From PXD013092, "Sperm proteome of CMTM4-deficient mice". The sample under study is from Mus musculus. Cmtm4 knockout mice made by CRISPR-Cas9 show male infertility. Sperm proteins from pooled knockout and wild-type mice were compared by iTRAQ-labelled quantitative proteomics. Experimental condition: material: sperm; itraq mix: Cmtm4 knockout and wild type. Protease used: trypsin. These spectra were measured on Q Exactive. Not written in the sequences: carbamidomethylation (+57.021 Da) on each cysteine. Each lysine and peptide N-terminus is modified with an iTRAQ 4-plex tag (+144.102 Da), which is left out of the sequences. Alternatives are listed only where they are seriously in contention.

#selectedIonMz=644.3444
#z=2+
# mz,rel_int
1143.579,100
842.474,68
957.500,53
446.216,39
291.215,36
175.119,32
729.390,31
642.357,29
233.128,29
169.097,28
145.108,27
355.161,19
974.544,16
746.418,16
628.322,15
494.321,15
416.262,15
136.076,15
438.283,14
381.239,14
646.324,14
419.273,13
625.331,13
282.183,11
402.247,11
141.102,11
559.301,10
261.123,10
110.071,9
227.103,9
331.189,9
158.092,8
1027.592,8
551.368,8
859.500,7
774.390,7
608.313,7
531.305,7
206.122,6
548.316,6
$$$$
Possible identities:
#1 WDLSPEQIR (99%)
Modified residues: only the fixed ones; Calculated monoisotopic mass: 1286.6741 Da; Precursor mass error: +0.1 ppm; Bonds covered: 6 of 8; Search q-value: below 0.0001; From protein: Neurolysin, mitochondrial (Nln, Q91YP2); Taxon: Mus musculus; Observed mass: 1286.674 Da
Ion assignments: 842.47 = y7; 957.50 = y8; 446.22 = b2; 175.12 = y1; 729.39 = y6; 642.36 = y5; 145.11 = cleaved tag; 355.16 = int. PEQ; 628.32 = b4-H2O; 416.26 = y3; 625.33 = y5-NH3; 559.30 = b3; 227.10 = int. PE; 331.19 = b1; 158.09 = y1-NH3; 531.31 = a3